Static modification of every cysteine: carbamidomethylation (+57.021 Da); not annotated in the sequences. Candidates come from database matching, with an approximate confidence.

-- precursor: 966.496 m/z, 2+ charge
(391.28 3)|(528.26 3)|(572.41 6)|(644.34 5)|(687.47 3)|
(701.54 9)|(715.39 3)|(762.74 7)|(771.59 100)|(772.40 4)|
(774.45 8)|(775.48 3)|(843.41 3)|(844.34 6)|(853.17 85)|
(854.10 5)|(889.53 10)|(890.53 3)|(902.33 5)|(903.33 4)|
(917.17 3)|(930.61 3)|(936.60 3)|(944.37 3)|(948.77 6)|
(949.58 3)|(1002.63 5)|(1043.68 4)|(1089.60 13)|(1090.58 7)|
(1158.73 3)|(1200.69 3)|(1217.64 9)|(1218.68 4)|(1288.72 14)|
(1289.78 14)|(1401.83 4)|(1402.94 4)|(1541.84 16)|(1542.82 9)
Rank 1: VQYPGVAQSIDSDVANLR (99%)
Elemental formula: C83H134N24O29; Backbone bonds with an ion: 10 of 17; Protein's organism: Trypanosoma brucei; Stretches of unproven order: P4-V6, S12-D13, V14-R18
Peak labels:
b3	391.28
b5-NH3	528.26
y5	572.41
b6	644.34
b7	715.39
y15++	771.59
y7	774.45
y7 iso1	775.48
b8	843.41
y16++	853.17
y8	889.53
y8 iso1	890.53
y17++	917.17
b9	930.61
y9	1002.63
b10	1043.68
y10	1089.60
y10 iso1	1090.58
b11	1158.73
y11-NH3	1200.69
y11	1217.64
y11 iso1	1218.68
y12	1288.72
y12 iso1	1289.78
y15	1541.84
y15 iso1	1542.82

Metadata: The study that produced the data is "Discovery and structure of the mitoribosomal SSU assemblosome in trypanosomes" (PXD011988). Material from Trypanosoma brucei brucei TREU927 was analysed. Sample details: strain: TREU927; material: affinity-purified mitoribosomal small subunit assembly intermediate. Proteins were proteolysed with trypsin. Data acquired on LTQ Orbitrap Elite. The fragment scans are low resolution (about ±0.5 m/z).